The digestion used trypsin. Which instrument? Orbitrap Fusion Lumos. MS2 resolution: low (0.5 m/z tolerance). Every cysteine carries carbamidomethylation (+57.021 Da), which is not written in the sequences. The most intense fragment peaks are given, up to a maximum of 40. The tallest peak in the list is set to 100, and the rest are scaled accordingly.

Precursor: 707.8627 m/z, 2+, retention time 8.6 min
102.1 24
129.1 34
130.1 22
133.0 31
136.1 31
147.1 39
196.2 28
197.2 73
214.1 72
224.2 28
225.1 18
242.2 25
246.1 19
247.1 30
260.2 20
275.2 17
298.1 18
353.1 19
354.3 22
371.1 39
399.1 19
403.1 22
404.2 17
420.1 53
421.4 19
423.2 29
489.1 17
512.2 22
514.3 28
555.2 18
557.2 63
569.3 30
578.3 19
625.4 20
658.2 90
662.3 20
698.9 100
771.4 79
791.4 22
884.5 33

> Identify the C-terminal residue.
K, that is, lysine.

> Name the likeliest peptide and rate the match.
QLECLLTHCIK (prob. 99%)

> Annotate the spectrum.
- y1-H2O, 129.1
- y1, 147.1
- a2, 214.1
- b2-H2O, 224.2
- b2 or y2-H2O, 242.2
- y2, 260.2
- b3-H2O, 353.1
- b3, 371.1
- y3-NH3, 403.1
- y3, 420.1
- y4, 557.2
- b9 2+ or y9-H2O 2+, 578.3
- y5, 658.2
- precursor-H2O 2+, 698.9
- y6, 771.4
- y7, 884.5

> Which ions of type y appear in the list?
y1, y2, y3, y4, y5, y6 and y7.

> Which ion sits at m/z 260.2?
Peak m/z 260.2 -> y2: the last 2 residues (IK), charge 1+.

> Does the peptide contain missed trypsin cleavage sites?
No site was missed.

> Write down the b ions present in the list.
b3.